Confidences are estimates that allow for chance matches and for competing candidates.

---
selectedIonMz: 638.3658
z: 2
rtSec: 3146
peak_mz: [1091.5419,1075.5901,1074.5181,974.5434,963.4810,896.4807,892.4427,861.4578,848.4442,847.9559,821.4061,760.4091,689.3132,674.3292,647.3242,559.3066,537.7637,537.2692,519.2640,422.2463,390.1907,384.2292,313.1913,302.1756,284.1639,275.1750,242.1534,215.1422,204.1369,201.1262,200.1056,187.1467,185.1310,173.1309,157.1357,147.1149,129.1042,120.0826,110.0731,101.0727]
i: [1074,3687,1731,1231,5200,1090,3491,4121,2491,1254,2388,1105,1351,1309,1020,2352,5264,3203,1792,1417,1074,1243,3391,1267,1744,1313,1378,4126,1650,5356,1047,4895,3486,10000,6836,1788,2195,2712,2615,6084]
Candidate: TVTITLQWDAK [high, 90%]
Error: +23.5 ppm
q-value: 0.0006
Organism: Carnobacterium maltaromaticum
Order not fixed by the main ion series: T1-V2, W8-A10
Fragment ions: 101.0727 (Imm-Q), 129.1042 (y1-H2O), 147.1149 (y1), 173.1309 (a2), 201.1262 (b2), 284.1639 (b3-H2O), 302.1756 (b3), 519.2640 (y4), 647.3242 (y5), 760.4091 (y6), 861.4578 (y7), 974.5434 (y8), 1075.5901 (y9)

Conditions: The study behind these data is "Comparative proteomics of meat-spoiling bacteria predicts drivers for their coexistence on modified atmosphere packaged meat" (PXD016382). The sample: material: bacterial cells; medium: meat simulation medium; time: exponential growth phase. Peptides were generated by digestion with trypsin. Spectra were recorded on Q Exactive HF-X using HCD fragmentation.